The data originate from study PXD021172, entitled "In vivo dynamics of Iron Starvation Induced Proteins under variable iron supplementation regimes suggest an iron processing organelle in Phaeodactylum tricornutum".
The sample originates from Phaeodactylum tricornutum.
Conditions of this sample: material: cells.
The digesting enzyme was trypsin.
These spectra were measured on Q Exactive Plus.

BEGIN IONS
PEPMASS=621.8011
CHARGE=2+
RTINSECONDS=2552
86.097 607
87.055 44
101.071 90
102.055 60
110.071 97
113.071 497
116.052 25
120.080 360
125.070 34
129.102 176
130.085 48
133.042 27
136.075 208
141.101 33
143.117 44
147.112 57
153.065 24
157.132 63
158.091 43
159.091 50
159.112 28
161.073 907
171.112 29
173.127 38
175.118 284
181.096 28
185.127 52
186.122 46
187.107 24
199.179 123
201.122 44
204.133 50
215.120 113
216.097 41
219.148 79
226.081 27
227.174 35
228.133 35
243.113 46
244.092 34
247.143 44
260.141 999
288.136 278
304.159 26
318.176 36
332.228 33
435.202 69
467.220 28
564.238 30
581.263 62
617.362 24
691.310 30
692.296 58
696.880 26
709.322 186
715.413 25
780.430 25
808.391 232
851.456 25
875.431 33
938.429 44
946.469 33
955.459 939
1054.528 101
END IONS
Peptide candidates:
1. (cam)-MVFVQNYER - 0.80
2. M(cam)VFVQNYER - 0.10
Too few site-determining ions to place the modification firmly.
Source protein: Uncharacterized protein (PTTT1_LOCUS30580, A0A8J9X5B4)
Position in protein: 117-125
Species: Phaeodactylum tricornutum
Precursor neutral mass: 1241.588 Da
Peak identities for the leading candidate: y(1) +R at 175.118, y(2) +E at 304.159, y(3) +Y at 467.220, y(4) +N at 581.263, y(5) +Q at 709.322, y(6) +V at 808.391, y(7) +F at 955.459, y(8) +V at 1054.528, b(2) +(cam)-MV at 288.136, b(3) +F at 435.202, y(1)-NH3 at 158.091, y(4)-NH3 at 564.238, y(5)-H2O at 691.310, y(5)-NH3 at 692.296, y(7)-NH3 at 938.429, a(1) at 161.073, a(2) at 260.141, internal VF-CO at 219.148, internal VQ at 228.133, internal VF at 247.143, imm(N) at 87.055, imm(Q) at 101.071, imm(E) at 102.055, imm(F) at 120.080, imm(Y) at 136.075